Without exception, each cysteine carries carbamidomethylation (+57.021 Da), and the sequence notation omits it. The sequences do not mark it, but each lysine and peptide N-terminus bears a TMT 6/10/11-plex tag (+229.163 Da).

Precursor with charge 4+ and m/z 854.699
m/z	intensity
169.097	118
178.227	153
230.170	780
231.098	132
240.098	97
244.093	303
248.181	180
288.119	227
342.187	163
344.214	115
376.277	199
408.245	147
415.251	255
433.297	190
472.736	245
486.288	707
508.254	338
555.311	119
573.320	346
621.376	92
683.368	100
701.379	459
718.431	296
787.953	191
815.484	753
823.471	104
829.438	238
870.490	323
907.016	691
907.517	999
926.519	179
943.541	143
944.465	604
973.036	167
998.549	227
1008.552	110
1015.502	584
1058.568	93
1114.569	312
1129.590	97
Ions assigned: 169.097 -> internal PA, 230.170 -> whole tag, 231.098 -> internal TE, 244.093 -> internal QD, 288.119 -> internal TEG, 344.214 -> b1, 376.277 -> y1, 408.245 -> y6 2+, 415.251 -> b2, 433.297 -> y2, 486.288 -> b3, 555.311 -> b4-H2O, 573.320 -> b4, 621.376 -> y4, 683.368 -> b5-H2O, 701.379 -> b5, 718.431 -> y5, 815.484 -> y6, 829.438 -> b6, 907.016 -> y14 2+, 907.517 -> y14 2+ isotope, 926.519 -> y7-NH3, 943.541 -> y7, 944.465 -> b7, 1015.502 -> b8, 1058.568 -> y8, 1114.569 -> b9
Peptide matches:
1) NAASQQDAVTEGAMPAATGKDQPPSTGK 99%
Modifications: only the fixed ones | Formula: C135[13C]12H242N37[15N]3O50S | Calculated mass: 3414.7658 Da | Share of listed intensity explained: 79% | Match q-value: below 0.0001 | Protein match: Myb-binding protein 1A (Mybbp1a, Q7TPV4) | Position in protein: 1195-1222 | Species: Mus musculus

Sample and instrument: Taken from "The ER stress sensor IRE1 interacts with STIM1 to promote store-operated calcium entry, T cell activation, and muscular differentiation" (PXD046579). The sample under study is from Mus musculus. Phosphoproteomic comparison of IRE1 knockout mouse embryonic fibroblasts with knockout cells re-expressing HA-tagged IRE1, grown in 25 mM glucose medium. Biological replicates of both genotypes were TMT-labelled, pooled and analysed in a single multiplexed run after phosphopeptide enrichment. The sample: strain: mouse embryonic fibroblasts; material: cells; medium: 25 mM glucose medium; extract: Fe-NTA phosphopeptide enrichment; mixed genotypes: IRE1 knockout and IRE1 knockout with IRE1-HA re-expression. Protease: trypsin. The instrument in this experiment was Orbitrap Fusion Lumos; ions were fragmented by HCD.